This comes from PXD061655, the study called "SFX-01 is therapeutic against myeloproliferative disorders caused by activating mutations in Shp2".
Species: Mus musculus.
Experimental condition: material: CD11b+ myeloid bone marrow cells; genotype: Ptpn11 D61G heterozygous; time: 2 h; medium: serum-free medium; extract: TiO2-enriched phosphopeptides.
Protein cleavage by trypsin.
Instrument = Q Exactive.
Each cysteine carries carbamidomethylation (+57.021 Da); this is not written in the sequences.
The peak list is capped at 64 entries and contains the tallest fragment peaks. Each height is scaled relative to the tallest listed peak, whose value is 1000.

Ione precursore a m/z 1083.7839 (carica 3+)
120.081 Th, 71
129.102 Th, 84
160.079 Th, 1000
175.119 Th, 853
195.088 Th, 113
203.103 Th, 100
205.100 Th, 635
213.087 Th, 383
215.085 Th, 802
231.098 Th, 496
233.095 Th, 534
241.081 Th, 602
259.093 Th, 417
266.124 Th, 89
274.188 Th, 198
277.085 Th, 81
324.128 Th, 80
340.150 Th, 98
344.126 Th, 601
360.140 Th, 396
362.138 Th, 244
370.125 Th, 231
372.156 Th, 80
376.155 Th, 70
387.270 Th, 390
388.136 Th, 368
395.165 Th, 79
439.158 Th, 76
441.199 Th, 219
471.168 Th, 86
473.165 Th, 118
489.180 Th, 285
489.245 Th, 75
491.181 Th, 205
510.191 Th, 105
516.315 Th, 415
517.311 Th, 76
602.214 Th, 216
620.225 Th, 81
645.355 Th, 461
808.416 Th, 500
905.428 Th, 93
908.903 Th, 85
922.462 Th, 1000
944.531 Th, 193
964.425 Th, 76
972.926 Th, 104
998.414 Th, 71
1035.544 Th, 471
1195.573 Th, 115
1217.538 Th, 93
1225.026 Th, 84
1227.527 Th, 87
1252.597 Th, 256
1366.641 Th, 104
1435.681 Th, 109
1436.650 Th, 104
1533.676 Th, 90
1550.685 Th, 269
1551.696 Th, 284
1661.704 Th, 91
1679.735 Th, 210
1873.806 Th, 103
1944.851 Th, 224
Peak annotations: 175.119 y1 +R, 274.188 y2 +V, 387.270 y3 +L, 516.315 y4 +E, 645.355 y5 +E, 808.416 y6 +Y, 922.462 y7 +N, 1035.544 y8 +I, 1195.573 y9 +C, 1252.597 y10 +G, 1366.641 y11 +N, 233.095 b2 +MT, 362.138 b3 +E, 491.181 b4 +E, 620.225 b5 +E, 905.428 y7-NH3, 1550.685 y13-H3PO4, 1679.735 y14-H3PO4, 908.903 y15-H3PO4(2+), 1873.806 y16-H3PO4, 1944.851 y17-H3PO4, 972.926 y17-H3PO4(2+), 215.085 b2-H2O, 344.126 b3-H2O, 473.165 b4-H2O, 602.214 b5-H2O, 205.100 a2, 195.088 internal GH, 203.103 internal TE-CO, 213.087 internal TE-H2O, 231.098 internal TE, 241.081 internal EE-H2O, 259.093 internal EE, 266.124 internal AGH, 277.085 internal EM[Oxidation], 324.128 internal GHE, 360.140 internal TEE, 370.125 internal EEE-H2O, 376.155 internal VEM[Oxidation], 388.136 internal EEE, 395.165 internal AGHE, 439.158 internal GHED, 489.180 internal TEEE, 1551.696 y13-H3PO4+i
Best match: MTEEEVEM[Oxidation]LVAGHEDS[Phospho]NGCINYEELVR (almost certain, 99%)
Modifications: oxidation on M8 and phosphorylation on S16 | Precursor mass error: -1.6 ppm | Bonds covered: 15 of 26 | Neutral mass: 3248.330 Da | Order taken from the database: M1-T2, V6-S16